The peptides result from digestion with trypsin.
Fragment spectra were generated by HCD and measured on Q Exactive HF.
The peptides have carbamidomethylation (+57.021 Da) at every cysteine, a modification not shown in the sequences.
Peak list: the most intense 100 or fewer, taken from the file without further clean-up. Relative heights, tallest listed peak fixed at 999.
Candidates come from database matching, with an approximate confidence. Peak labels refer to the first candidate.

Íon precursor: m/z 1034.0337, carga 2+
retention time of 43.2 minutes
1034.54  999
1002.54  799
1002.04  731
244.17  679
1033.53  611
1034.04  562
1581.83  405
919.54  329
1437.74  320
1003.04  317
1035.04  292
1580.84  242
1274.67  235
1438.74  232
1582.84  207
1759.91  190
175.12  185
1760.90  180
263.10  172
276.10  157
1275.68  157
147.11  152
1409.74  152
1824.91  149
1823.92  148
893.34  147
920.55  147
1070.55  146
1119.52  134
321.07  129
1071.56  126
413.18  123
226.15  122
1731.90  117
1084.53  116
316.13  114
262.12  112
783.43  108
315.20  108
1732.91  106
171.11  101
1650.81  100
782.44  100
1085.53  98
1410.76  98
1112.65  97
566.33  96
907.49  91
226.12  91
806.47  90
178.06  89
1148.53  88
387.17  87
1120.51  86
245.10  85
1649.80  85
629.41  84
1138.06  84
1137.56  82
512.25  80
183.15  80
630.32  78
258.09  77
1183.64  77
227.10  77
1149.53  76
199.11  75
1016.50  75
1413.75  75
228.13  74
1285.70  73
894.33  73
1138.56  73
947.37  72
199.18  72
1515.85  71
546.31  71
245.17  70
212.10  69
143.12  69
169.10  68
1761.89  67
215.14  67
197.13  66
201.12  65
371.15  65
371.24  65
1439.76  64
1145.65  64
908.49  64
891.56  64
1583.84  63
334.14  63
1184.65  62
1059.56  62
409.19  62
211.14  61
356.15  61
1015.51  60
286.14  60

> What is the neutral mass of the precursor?
2066.053 Da, the result of (m/z minus 1.00728) times 2.

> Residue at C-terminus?
K, that is, lysine.

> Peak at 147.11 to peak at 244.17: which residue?
The gap is 97.06, which matches proline (P), residue mass 97.05.

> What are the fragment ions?
y1 = 147.11 | y2 = 244.17 | y3 = 315.20 | y6 = 630.32 | y10 = 1148.53 | y14 = 1650.81 | b4 = 546.31 | b7 = 919.54 | b9 = 1145.65 | b10 = 1274.67 | b11 = 1437.74 | b15 = 1823.92 | y2-H2O = 226.15 | y6-CH4SO = 566.33 | y10-CH4SO = 1084.53 | b15-CH4SO = 1759.91 | a11 = 1409.74 | prec-CH4SO++ = 1002.04 | prec++ = 1034.04 | internal-PM[Oxidation]A = 316.13 | internal-PEE = 356.15 | internal-PM[Oxidation]AA = 387.17 | y2 iso1 = 245.17 | b7 iso1 = 920.55 | prec-CH4SO++ iso1 = 1002.54 | prec-CH4SO++ iso2 = 1003.04 | prec++ iso1 = 1034.54 | prec++ iso2 = 1035.04 | y10-CH4SO iso1 = 1085.53 | y10 iso1 = 1149.53 | b10 iso1 = 1275.68 | a11 iso1 = 1410.76 | b11 iso1 = 1438.74 | b11 iso2 = 1439.76 | b15-CH4SO iso1 = 1760.90

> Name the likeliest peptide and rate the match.
FRLELFLPEEYPM[Oxidation]AAPK
Confidence: near certain, 99%